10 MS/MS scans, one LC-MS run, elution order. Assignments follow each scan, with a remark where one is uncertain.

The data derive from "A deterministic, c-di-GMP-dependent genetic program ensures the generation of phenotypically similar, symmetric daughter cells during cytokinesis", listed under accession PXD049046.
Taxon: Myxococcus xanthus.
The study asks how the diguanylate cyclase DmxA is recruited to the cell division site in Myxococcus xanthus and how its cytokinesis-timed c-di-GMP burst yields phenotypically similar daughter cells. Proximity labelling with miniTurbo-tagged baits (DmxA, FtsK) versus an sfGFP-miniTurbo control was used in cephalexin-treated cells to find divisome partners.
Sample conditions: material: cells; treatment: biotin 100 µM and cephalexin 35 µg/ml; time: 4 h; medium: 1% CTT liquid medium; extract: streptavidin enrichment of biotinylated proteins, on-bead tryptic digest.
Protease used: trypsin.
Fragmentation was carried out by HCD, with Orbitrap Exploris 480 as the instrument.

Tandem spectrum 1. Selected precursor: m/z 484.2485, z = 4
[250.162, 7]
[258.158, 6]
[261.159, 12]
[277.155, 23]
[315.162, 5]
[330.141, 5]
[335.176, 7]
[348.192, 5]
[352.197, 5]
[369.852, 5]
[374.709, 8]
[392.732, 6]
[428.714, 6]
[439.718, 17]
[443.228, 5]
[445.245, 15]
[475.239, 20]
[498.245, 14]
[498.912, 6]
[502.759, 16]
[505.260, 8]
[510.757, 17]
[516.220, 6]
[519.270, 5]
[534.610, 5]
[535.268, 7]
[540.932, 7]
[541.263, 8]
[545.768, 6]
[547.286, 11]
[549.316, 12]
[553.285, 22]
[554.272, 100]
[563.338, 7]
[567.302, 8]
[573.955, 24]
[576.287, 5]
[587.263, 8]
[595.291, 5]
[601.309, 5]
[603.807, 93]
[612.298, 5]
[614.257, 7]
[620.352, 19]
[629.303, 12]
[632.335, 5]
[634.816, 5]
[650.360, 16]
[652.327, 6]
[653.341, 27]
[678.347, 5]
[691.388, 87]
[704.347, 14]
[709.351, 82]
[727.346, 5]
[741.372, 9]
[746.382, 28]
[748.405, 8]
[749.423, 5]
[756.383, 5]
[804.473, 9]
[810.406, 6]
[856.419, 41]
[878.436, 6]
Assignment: FKELFYTDSVSTPSRR selected as M+1
Posterior probability: 85%
Alternative assignments: something unlisted (confidence 15%)
PTMs: none; Molecular formula: C87H133N23O27; Share of listed intensity explained: 8%; Cleavages seen: 6 of 15; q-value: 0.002; Residues whose order the peaks leave open: F1-F5, S9-V10, S11-T12, P13-R16
Interpreted peaks: 553.285 y10++ | 502.759 y9++ | 445.245 y8++ | 258.158 y4++ | 392.732 y7-H2O++ | 352.197 y6++ | 634.816 y11++ | 756.383 y13-NH3++

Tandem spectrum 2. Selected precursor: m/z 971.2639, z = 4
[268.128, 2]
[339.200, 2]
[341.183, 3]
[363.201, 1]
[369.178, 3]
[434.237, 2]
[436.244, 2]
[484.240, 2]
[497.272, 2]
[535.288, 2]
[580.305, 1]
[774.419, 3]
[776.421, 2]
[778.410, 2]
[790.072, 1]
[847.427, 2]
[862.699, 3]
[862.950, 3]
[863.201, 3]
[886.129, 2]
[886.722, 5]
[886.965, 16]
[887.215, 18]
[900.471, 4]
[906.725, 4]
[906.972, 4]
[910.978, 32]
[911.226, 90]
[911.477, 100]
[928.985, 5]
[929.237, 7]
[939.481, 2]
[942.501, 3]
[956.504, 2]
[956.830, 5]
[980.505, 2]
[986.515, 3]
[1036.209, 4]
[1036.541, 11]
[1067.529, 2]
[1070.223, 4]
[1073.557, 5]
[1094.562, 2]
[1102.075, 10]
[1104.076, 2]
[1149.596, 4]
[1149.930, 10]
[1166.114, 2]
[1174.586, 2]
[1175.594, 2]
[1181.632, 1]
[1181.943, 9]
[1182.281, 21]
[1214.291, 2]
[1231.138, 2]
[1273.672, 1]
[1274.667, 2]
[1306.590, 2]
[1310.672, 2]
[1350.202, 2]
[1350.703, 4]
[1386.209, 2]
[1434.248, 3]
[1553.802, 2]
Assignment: VAAPPPAATPAAPAPAAEKPVE(+57.02)KPGHQVTSPFVGTFYR
Posterior probability: 25%
Alternative assignments: VAAPPPAATPAAPAPAAEKPVEKPGH(+57.02)QVTSPFVGTFYR (confidence 5%); something unlisted (confidence 70%)
Interpreted peaks under the best match: 910.978 y16++ | 1182.281 b36+++ | 1036.541 y29+++ 13C | 1149.930 y33+++ 13C | 1102.075 y19++ | 1181.943 y34+++ | 956.830 y26+++ 13C | 1073.557 y9+ | 1036.209 y29+++ | 1350.703 y24++ 13C | 900.471 y24+++ | 1149.596 y33+++ | 1434.248 y26++ | 369.178 int(PAAE) | 341.183 int(PAAT) | 986.515 y8+ | 1175.594 y10+ 13C | 1214.291 y35+++ | 956.504 y26+++ | 434.237 int(PPPAA) | 1350.202 y24++ | 535.288 int(PPPAAT) | 1174.586 y10+ | 776.421 b9+ | 1274.667 y11+ 13C | 1166.114 y20++ | 339.200 b4+ | 1553.802 y29++ | 497.272 int(PAAEK) | 363.201 int(APPP) | 1273.672 y11+

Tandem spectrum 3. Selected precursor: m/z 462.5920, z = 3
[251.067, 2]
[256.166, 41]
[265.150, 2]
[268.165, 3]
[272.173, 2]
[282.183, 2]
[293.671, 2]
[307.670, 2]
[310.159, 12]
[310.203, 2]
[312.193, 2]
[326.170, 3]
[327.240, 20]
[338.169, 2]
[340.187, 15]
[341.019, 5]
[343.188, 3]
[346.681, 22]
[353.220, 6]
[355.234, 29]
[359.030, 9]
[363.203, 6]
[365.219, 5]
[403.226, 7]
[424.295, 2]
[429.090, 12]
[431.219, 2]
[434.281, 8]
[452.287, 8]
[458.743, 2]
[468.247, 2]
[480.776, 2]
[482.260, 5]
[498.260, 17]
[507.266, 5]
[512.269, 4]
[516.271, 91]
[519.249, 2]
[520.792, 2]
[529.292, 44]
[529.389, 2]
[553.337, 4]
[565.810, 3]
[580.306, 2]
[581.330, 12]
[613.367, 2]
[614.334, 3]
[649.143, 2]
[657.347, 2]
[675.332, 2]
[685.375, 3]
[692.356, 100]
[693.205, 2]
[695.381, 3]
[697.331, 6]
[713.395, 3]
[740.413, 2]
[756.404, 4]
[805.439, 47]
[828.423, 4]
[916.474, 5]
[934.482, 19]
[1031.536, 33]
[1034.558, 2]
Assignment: IAAVPEIYK(+226.08)R
Posterior probability: 90%
Alternative assignments: none
PTMs: biotinylation on K9; Molecular formula: C64H104N16O16S; Share of listed intensity explained: 78%; Cleavages seen: 6 of 9; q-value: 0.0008; Protein's organism: Myxococcus xanthus; Residues whose order the peaks leave open: I1-A3, K9-R10
Interpreted peaks: 692.356 y3+ | 516.271 y6++ | 805.439 y4+ | 529.292 y2+ | 256.166 b3+ | 1031.536 y6+ | 355.234 b4+ | 346.681 y3++ | 327.240 a4+ | 934.482 y5+ | 340.187 int(PEI) | 581.330 b6+ | 452.287 b5+ | 434.281 b5-H2O+ | 403.226 y4++ | 507.266 y6-H2O++ | 916.474 y5-H2O+ | 512.269 y2-NH3+ | 553.337 a6+ | 565.810 y7++ | 326.170 int(VPE) | 268.165 int(AVP) | 338.169 y3-NH3++ | 675.332 y3-NH3+ | 458.743 y5-H2O++ | 265.150 y2++ | 424.295 a5+

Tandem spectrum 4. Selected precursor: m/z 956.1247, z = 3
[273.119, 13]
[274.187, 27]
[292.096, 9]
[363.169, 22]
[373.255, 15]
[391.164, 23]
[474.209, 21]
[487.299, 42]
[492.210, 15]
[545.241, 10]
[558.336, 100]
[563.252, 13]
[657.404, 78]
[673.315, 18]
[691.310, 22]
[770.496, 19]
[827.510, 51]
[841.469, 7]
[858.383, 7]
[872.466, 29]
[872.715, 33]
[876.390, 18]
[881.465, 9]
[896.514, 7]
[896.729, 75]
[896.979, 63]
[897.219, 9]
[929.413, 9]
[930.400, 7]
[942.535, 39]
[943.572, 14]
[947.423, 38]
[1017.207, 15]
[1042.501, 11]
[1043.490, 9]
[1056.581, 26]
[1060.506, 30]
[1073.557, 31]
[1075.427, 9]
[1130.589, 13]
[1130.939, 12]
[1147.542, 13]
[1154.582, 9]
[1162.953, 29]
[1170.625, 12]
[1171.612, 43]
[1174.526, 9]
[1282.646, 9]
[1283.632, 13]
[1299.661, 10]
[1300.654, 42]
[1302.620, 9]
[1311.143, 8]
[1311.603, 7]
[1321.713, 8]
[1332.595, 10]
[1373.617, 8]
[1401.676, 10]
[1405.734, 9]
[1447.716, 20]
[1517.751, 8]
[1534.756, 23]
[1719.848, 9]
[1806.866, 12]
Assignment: M(+15.99)SGVTAQGQALSGQSFEDNN(+0.98)GLVANVVR
Posterior probability: 99%
Alternative assignments: none
PTMs: oxidation on M1 and deamidation on N20; Molecular formula: C118H192N36O45S; Share of listed intensity explained: 64%; Cleavages seen: 22 of 27; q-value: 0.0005; Residues whose order the peaks leave open: M1-G3, G8-Q9, G13-Q14, V27-R28
Interpreted peaks: 558.336 y5+ | 657.404 y6+ | 827.510 y8+ | 1171.612 y11+ | 1300.654 y12+ | 487.299 y4+ | 942.535 y9+ | 947.423 b10+ | 1060.506 b11+ | 274.187 y2+ | 1056.581 y10+ | 391.164 b4+ | 1534.756 y14+ | 363.169 a4+ | 691.310 b7+ | 474.209 b5-H2O+ | 1447.716 y13+ | 770.496 y7+ | 876.390 b9+ | 492.210 b5+ | 373.255 y3+ | 563.252 b6+ | 1283.632 y12-NH3+ | 1147.542 b12+ | 273.119 int(SGQ) | 1806.866 y17+ | 1042.501 b11-H2O+ | 545.241 b6-H2O+ | 292.096 b3+ | 1282.646 y12-H2O+ | 1154.582 y11-NH3+ | 1043.490 b11-NH3+ | 929.413 b10-H2O+ | 1719.848 y16+ | 930.400 b10-NH3+ | 858.383 b9-H2O+

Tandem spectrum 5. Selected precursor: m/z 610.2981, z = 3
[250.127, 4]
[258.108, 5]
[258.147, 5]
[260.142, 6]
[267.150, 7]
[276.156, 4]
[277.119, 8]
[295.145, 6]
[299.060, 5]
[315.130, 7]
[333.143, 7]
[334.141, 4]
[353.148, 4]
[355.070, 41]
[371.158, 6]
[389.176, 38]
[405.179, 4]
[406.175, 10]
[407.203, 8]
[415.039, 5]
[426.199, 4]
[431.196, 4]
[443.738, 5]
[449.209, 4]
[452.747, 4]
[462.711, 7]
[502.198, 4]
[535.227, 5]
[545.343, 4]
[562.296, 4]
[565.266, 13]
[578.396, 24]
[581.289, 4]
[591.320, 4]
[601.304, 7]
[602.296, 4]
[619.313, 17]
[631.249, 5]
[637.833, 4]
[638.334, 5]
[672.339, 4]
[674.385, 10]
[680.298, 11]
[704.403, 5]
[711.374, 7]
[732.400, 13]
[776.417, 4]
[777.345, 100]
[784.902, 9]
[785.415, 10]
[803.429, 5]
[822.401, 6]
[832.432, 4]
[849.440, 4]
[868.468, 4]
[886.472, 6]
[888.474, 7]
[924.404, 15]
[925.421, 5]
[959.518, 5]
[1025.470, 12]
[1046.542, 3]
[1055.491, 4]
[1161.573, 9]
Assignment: ITM(+15.99)SLGIATFPDSAMEK selected as M+1
Posterior probability: 90%
Alternative assignments: none
PTMs: oxidation on M3; Molecular formula: C79H130N18O27S2; Share of listed intensity explained: 53%; Cleavages seen: 11 of 16; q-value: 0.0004; Protein's organism: Myxococcus xanthus; Residues whose order the peaks leave open: I1-S4, S13-A14, E16-K17
Interpreted peaks: 777.345 y7+ | 389.176 y7++ | 619.313 b6+ | 924.404 y8+ | 732.400 b7+ | 565.266 y5+ | 1025.470 y9+ | 680.298 y6+ | 785.415 b8-H2O+ | 407.203 y3+ | 601.304 b6-H2O+ | 462.711 y8++ | 886.472 b9-H2O+ | 371.158 int(PDSA) | 803.429 b8+ | 258.147 y2-H2O+ | 704.403 a7+ | 405.179 int(M(+15.99)SLG) | 431.196 b4-H2O+ | 502.198 int(PDSAM) | 562.296 b5+ | 591.320 a6+ | 276.156 y2+ | 449.209 b4+

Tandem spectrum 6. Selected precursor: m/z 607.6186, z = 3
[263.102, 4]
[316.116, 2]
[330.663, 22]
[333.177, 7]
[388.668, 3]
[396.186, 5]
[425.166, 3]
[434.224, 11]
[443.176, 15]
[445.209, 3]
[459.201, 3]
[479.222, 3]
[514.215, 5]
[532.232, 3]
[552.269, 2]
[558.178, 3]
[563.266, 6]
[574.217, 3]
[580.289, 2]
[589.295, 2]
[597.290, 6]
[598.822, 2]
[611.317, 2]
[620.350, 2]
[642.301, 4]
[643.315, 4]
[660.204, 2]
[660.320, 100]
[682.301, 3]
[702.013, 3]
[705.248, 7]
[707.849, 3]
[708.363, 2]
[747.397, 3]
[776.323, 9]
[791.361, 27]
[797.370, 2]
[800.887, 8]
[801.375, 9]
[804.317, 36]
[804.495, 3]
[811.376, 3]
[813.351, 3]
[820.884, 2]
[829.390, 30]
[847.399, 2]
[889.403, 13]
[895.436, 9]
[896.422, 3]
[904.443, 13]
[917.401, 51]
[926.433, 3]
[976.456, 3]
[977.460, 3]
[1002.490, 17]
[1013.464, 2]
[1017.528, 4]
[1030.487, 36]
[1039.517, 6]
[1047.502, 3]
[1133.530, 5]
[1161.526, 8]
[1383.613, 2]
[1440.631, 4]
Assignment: YGGEEFVIIMPETDAK + a sodium ion in place of a proton (+21.982 Da) (site open)
Posterior probability: 90%
Alternative assignments: none
Interpreted peaks: 660.320 y6+ | 917.401 b8+ | 804.317 b7+ | 1030.487 b9+ | 829.390 y15++ | 791.361 y7+ | 330.663 y6++ | 1002.490 a9+ | 443.176 int(PETD) | 904.443 y8+ | 889.403 a8+ | 434.224 y4+ | 776.323 a7+ | 1161.526 b10+ | 800.887 y14++ | 705.248 b6+ | 333.177 y3+ | 563.266 y5+ | 514.215 int(PETDA) | 1133.530 a10+ | 396.186 y7++ | 1017.528 y9+ | 707.849 y12++ | 558.178 b5+ | 820.884 y15-NH3++

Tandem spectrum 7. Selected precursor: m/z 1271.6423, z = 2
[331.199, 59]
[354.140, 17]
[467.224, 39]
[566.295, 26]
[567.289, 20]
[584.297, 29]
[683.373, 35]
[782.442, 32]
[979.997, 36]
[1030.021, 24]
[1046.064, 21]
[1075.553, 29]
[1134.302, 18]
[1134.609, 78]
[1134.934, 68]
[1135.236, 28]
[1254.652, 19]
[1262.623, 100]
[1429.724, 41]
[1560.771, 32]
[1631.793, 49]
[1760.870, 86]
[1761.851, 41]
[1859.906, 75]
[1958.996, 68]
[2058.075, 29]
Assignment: EGQGLVVVEAMK(+226.08)MENELKSPK
Posterior probability: 35%
Alternative assignments: something unlisted (confidence 65%)
Interpreted peaks: 1262.623 p-H2O++ | 1760.870 y13+ | 1859.906 y14+ | 1958.996 y15+ | 331.199 y3+ | 1631.793 y12+ | 1429.724 y10+ | 467.224 b5-H2O+ | 979.997 y15++ | 683.373 b7+ | 782.442 b8+ | 1560.771 y11+ | 584.297 b6+ | 2058.075 y16+ | 1075.553 y9+ | 566.295 b6-H2O+ | 567.289 b6-NH3+ | 354.140 b4-H2O+

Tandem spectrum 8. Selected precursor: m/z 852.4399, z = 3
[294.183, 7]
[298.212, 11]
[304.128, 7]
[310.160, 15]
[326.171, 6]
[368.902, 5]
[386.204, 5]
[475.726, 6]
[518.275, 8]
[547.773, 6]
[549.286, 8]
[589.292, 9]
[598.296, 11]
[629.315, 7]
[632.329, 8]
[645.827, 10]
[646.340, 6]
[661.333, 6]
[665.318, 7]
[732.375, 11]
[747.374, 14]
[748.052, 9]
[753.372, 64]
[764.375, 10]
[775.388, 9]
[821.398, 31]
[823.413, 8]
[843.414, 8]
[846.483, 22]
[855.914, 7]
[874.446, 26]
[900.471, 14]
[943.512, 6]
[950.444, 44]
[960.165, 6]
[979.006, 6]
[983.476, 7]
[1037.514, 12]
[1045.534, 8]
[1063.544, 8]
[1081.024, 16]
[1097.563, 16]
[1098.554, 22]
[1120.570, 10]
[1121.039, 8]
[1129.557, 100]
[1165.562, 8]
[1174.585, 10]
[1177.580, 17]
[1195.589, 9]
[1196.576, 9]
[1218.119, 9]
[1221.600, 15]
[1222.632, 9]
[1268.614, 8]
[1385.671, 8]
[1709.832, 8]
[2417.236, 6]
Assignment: IALPPK(+226.08)PEVYGTIEGVM(+15.99)SHFK
Posterior probability: 90%
Alternative assignments: none
PTMs: biotinylation on K6 and oxidation on M17; Molecular formula: C118H183N27O32S2; Share of listed intensity explained: 59%; Cleavages seen: 11 of 20; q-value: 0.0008; Protein's organism: Myxococcus xanthus; Residues whose order the peaks leave open: I1-L3, P5-K6, P7-Y10, G11-T12, S18-H19, F20-K21
Interpreted peaks: 1129.557 y18++ | 753.372 y18+++ | 950.444 y8+ | 821.398 y7+ | 846.483 b6+ | 1177.580 y19-NH3++ | 1081.024 y17++ | 1097.563 y18-CH4SO++ | 1221.600 y11+ | 298.212 b3+ | 764.375 y6+ | 1120.570 y18-H2O++ | 1196.576 b20-NH3++ | 775.388 int(PPK(+226.08)PE) | 1063.544 y9+ | 1045.534 y9-H2O+ | 1121.039 y18-NH3++ | 1709.832 y15+ | 549.286 int(PPK(+226.08)) | 518.275 y4+ | 665.318 y5+ | 294.183 y2+ | 326.171 int(PEV) | 475.726 y8++ | 646.340 int(PPK(+226.08)P)

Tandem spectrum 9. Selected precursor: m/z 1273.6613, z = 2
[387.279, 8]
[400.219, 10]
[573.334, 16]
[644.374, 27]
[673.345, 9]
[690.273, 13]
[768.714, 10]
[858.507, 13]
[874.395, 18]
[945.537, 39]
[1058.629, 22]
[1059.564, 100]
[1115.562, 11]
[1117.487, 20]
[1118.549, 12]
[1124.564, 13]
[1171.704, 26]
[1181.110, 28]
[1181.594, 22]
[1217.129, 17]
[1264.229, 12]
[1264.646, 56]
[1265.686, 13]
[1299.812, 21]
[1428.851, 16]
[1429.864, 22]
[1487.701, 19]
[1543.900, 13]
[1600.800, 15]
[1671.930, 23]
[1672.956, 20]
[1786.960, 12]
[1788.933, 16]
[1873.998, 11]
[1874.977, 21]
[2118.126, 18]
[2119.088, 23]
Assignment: LANEPFSDQDEKLLSTIAGEVLR selected as M+1
Posterior probability: 99%
Alternative assignments: none
PTMs: none; Molecular formula: C111H181N29O39; Share of listed intensity explained: 74%; Cleavages seen: 15 of 22; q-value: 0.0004; Residues whose order the peaks leave open: L1-A2, N3-E4, P5-F6, T16-I17, G19-E20, V21-R23
Interpreted peaks: 1059.564 y19++ | 1264.646 p-NH3++ | 945.537 y9+ | 1181.110 y21++ | 644.374 y6+ | 1171.704 y11+ | 1671.930 y15+ | 1429.864 y13+ 13C | 1058.629 y10+ | 1299.812 y12+ | 1117.487 b10+ | 1487.701 b13+ | 2118.126 y19+ | 874.395 b8+ | 573.334 y5+ | 1428.851 y13+ | 1600.800 b14+ | 858.507 y8+ | 1543.900 y14+ | 690.273 int(PFSDQD) | 1786.960 y16+ | 1873.998 y17+ | 1115.562 y20-NH3++ | 387.279 y3+

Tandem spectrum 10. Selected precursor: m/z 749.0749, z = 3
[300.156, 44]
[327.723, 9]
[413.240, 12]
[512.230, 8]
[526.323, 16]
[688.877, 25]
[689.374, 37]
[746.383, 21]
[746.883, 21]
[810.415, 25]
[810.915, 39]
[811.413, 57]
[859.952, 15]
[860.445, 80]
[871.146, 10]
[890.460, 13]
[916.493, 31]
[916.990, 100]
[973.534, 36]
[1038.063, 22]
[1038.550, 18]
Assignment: VAEILVEN(+0.98)GRPVEFGQALFR
Posterior probability: 90%
Alternative assignments: none
PTMs: deamidation on N8; Molecular formula: C102H161N27O30; Share of listed intensity explained: 80%; Cleavages seen: 7 of 19; Residues whose order the peaks leave open: V1-A2, G9-R20
Interpreted peaks: 916.990 y16++ | 860.445 y15++ | 811.413 y14++ 13C | 300.156 b3+ | 810.915 y14++ | 689.374 y12++ 13C | 973.534 y17++ | 688.877 y12++ | 1038.063 y18++ | 746.883 y13++ 13C | 746.383 y13++ | 526.323 b5+ | 413.240 b4+